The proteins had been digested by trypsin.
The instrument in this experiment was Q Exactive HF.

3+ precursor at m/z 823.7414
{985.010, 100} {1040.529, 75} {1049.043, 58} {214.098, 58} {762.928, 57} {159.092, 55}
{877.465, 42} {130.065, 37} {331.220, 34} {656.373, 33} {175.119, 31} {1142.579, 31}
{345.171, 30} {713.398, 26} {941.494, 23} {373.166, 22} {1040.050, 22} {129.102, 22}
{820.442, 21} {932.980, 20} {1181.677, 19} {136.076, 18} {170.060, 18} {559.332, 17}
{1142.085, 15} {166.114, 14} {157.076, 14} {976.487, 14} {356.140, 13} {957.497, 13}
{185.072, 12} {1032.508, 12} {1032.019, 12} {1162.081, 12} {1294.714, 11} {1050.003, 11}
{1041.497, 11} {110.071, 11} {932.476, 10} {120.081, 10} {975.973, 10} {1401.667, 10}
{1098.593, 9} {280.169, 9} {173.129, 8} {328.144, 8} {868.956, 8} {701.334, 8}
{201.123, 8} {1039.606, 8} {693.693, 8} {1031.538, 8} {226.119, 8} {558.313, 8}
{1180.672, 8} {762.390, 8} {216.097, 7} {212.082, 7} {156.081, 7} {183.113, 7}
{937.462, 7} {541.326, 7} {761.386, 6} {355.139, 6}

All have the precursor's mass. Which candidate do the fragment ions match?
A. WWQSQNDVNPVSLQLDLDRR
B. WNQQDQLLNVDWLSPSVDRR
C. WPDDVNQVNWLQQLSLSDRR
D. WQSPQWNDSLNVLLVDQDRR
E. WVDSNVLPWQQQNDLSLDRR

A, i.e. WWQSQNDVNPVSLQLDLDRR. Compare the matched b and y ions: 16 for A, 5 for B, 4 for C, 5 for D and 7 for E.

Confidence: fairly high
Fragment assignments: 159.092 is imm W, 166.114 is y_2^2, 173.129 is internal-SL-CO, 175.119 is y_1, 183.113 is internal-SL-H2O, 201.123 is internal-SL, 216.097 is internal-QS, 280.169 is y_4^2, 331.220 is y_2, 345.171 is a_2, 373.166 is b_2, 541.326 is y_4-H2O, 558.313 is y_9^2, 559.332 is y_4, 656.373 is y_11^2, 713.398 is y_12^2, 762.928 is y_13^2, 820.442 is y_14^2, 868.956 is y_15-NH3^2, 877.465 is y_15^2, 932.980 is y_16-NH3^2, 941.494 is y_16^2, 976.487 is y_17-NH3^2, 985.010 is y_17^2, 1040.529 is y_18-NH3^2, 1049.043 is y_18^2, 1098.593 is y_9-NH3, 1142.085 is y_19^2, 1142.579 is y_19^2+i, 1294.714 is y_11-NH3